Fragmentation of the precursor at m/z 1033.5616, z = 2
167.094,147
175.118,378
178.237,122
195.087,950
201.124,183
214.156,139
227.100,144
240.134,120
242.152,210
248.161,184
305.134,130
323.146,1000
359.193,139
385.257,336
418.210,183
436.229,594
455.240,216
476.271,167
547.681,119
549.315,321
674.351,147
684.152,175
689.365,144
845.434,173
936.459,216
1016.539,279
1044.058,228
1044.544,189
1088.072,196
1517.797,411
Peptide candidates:
1. GHQLLSADVDIKELAVETK, 90%
Mods: none
Calculated mass: 2065.1055 Da
Mass error: +1.5 ppm
Backbone bonds with an ion: 6 of 18
Protein: Vesicle-fusing ATPase (Nsf, P46460)
Position in protein: 416-434
Protein's organism: Mus musculus
Precursor neutral mass: 2065.109 Da
Stretches of unproven order: G1-H2, S6-A15, V16-E17, T18-K19
Peak assignments:
b3 323.146
b2 195.087
b4 436.229
y14 1517.797
b5 549.315
internal QL 242.152
y2 248.161
internal LS 201.124
y4 476.271
a2 167.094
b7-H2O 689.365
internal QL-CO 214.156
y3-H2O 359.193
b3-H2O 305.134

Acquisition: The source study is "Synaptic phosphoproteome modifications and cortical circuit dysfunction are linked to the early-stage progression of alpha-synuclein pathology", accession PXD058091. Material from Mus musculus was analysed. Conditions of this sample: strain: C57; material: sensorimotor cortex homogenate; treatment: alpha-synuclein preformed fibrils; time: 3 months post-injection; extract: phosphopeptide enrichment (PolyMAC). Proteins were proteolysed with trypsin. The spectra come from Orbitrap Fusion Lumos, and fragmentation was by HCD.